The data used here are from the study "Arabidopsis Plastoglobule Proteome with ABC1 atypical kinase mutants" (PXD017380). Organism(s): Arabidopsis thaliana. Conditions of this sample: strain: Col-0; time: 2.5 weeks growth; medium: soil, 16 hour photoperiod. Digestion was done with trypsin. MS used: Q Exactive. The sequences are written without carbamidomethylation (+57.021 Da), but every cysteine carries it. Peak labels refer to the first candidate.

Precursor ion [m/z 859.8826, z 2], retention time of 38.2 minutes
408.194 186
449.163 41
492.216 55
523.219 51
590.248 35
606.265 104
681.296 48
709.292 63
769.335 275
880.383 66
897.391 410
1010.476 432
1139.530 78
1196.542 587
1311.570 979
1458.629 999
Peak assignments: {"b(3)": 408.194, "y(4)": 492.216, "b(4)": 523.219, "y(10)-NH3++": 590.248, "y(5)": 606.265, "a(6)": 681.296, "b(6)": 709.292, "y(6)": 769.335, "y(7)": 897.391, "y(8)": 1010.476, "y(9)": 1139.530, "y(10)": 1196.542, "y(11)": 1311.570, "y(12)": 1458.629}
Interpretation: M[Oxidation]LFDGEIQYNMDAR
How sure: 99%
Modified residues: oxidation on M1
Molecular formula: C73H111N19O25S2
Theoretical neutral mass: 1717.7440 Da
Error: +3.9 ppm
Cleavages seen: 9 of 13
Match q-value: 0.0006
Precursor neutral mass: 1717.751 Da